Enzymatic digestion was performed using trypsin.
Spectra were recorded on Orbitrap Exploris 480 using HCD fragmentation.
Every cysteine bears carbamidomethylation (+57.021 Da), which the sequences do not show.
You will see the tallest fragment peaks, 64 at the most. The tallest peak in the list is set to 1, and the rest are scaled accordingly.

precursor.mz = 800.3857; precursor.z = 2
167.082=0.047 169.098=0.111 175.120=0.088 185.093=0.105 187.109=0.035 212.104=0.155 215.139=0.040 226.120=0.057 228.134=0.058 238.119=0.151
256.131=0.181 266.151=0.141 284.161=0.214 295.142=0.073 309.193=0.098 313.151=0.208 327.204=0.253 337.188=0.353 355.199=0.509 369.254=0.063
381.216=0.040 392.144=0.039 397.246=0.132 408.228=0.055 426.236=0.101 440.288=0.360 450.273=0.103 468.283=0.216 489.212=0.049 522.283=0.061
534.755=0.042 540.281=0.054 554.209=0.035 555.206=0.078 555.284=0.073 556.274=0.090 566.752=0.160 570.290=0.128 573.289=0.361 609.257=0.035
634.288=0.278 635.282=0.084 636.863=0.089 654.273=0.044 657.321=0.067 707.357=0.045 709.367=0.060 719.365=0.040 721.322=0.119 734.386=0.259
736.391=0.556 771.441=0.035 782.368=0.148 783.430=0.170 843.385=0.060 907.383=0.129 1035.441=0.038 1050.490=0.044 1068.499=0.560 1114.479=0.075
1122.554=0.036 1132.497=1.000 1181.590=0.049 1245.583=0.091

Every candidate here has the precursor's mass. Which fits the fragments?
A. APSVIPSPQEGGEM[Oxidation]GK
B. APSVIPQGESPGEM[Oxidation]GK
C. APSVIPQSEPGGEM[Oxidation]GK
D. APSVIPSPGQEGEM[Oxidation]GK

B = APSVIPQGESPGEM[Oxidation]GK. Matched b and y ions stand at 8 for A, 11 for B, 9 for C and 8 for D.

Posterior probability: 99%
Matched peaks: 169.098 is b2 | 187.109 is y2-NH3 | 228.134 is a3 | 238.119 is b3-H2O | 256.131 is b3 | 266.151 is int PSV-H2O | 284.161 is int PSV | 327.204 is a4 | 337.188 is b4-H2O | 355.199 is b4 | 397.246 is int PSVI | 440.288 is a5 | 450.273 is b5-H2O | 468.283 is b5 | 534.755 is y11-CH4SO 2+ | 566.752 is y11 2+ | 570.290 is y6-CH4SO | 634.288 is y6 | 657.321 is y7-CH4SO | 721.322 is y7 | 843.385 is y9-CH4SO | 907.383 is y9 | 1035.441 is y10 | 1068.499 is y11-CH4SO | 1114.479 is y11-H2O | 1132.497 is y11 | 1181.590 is y12-CH4SO | 1245.583 is y12